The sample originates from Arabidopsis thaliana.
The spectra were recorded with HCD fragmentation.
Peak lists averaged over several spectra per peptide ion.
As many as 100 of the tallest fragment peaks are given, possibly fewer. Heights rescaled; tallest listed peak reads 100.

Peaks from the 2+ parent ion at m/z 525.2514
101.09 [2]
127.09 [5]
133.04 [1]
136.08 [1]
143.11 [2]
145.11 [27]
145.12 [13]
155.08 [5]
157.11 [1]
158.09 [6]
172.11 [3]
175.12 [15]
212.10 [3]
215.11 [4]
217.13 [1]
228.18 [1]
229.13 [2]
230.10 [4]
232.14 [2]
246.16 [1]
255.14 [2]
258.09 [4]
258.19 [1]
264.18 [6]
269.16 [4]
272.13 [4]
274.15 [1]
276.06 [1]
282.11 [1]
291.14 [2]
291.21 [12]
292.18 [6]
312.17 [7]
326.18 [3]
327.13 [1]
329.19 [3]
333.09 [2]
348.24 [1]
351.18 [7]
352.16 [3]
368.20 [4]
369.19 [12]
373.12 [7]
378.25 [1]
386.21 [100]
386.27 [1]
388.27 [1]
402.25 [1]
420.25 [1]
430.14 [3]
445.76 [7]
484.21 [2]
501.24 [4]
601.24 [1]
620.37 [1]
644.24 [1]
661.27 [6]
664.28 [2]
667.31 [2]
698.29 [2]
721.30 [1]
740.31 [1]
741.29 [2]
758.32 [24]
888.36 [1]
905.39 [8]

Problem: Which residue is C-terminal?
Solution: R, arginine.

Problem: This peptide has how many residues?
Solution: 8 residues in total.

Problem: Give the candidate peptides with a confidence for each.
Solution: {"(+144.10)-FPC(+57.02)DGPGR": "99%"}

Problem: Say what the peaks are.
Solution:
- int GP-28, 127.09
- C(cam) immonium, 133.04
- whole tag, 145.11
- int GP, 155.08
- y(1)-18, 157.11
- y(1)-17, 158.09
- y(1), 175.12
- int GPG, 212.10
- y(2)-17, 215.11
- int PC(+57.02)-28, 230.10
- y(2), 232.14
- int PC(+57.02), 258.09
- a(1), 264.18
- int C(+57.02)D, 276.06
- b(1), 292.18
- y(3)-17, 312.17
- int DGPG, 327.13
- y(3), 329.19
- int C(+57.02)DG, 333.09
- y(4)-18, 368.20
- y(4)-17, 369.19
- int PC(+57.02)D, 373.12
- y(4), 386.21
- int PC(+57.02)DG, 430.14
- y(5)-17, 484.21
- y(5), 501.24
- y(6)-17, 644.24
- y(6), 661.27
- b(4), 664.28
- b(5), 721.30
- y(7)-18, 740.31
- y(7)-17, 741.29
- y(7), 758.32

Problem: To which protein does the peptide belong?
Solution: Photosystem I P700 chlorophyll a apoprotein A1 (psaA, P56766), residues 571 to 578 (other genes whose proteins hold it: 1).

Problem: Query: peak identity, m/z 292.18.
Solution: m/z 292.18 corresponds to b(1), i.e. the first residue (F), charge 1+.

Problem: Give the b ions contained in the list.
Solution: b1, b4 and b5.

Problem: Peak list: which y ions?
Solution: y1, y2, y3, y4, y5, y6 and y7.